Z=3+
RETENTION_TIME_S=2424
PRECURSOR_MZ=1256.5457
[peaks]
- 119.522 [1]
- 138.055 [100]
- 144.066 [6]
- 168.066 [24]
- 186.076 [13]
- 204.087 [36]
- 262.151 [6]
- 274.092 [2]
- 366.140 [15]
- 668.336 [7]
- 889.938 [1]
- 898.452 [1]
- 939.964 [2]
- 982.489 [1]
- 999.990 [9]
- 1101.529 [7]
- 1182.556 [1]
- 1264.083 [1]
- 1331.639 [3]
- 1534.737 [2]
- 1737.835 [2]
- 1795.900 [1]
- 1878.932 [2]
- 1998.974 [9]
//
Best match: [TMTpro]-FENQTGFPPPDSR, glycosylated (about 1972 Da of glycan, composition uncertain)
Probability correct: 90%
Neutral mass: 3766.615 Da
Peak identities:
HexNAc fragment oxonium: 138.06
HexNAc fragment oxonium: 144.07
HexNAc-2H2O oxonium: 168.07
HexNAc-H2O oxonium: 186.08
HexNAc oxonium: 204.09
y2: 262.15
HexHexNAc oxonium: 366.14
y6: 668.34
Y0^2+: 898.45
Y1^2+: 999.99
y10: 1101.53
Y3^2+: 1182.56
b11: 1534.74
Y0: 1795.90
Y1: 1998.97

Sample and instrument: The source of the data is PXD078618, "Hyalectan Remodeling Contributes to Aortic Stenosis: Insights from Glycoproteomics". In terms of species, the sample is from Homo sapiens. The sample: material: aortic valve leaflet; extract: guanidine HCl extract, glycopeptide enriched (HILIC-Z); multiplexed groups: control valve, noncalcified and calcified regions of diseased valve, pooled reference. enzyme=trypsin. Run on Orbitrap Ascend, fragmented with HCD.